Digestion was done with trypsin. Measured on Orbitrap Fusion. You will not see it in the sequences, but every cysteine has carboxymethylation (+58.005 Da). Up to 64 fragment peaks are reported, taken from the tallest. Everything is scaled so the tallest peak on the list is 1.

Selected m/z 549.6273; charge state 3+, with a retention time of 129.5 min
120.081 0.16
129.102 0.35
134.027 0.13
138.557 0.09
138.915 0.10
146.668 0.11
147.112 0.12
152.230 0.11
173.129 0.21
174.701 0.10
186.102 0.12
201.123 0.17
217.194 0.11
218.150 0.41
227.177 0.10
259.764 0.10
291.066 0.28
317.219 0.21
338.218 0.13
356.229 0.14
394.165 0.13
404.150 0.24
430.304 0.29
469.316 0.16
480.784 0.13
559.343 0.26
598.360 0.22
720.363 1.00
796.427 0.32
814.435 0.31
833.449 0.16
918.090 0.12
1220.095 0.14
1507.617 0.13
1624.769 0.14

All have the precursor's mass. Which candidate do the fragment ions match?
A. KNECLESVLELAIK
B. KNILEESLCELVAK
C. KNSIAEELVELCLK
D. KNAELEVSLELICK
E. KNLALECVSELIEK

B: KNILEESLCELVAK. A count of matched b and y ions gives 1 for A, 11 for B, 1 for C, 1 for D and 2 for E.

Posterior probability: 99%
Explained peaks: 720.363 y6 | 218.150 y2 | 129.102 y1-H2O | 796.427 b7-H2O | 814.435 b7 | 430.304 y4 | 291.066 int(CE) | 559.343 y5 | 404.150 int(LCE) | 598.360 b5 | 317.219 y3 | 201.123 y2-NH3 | 469.316 b4 | 833.449 y7 | 356.229 b3 | 338.218 b3-H2O | 147.112 y1 | 227.177 int(IL)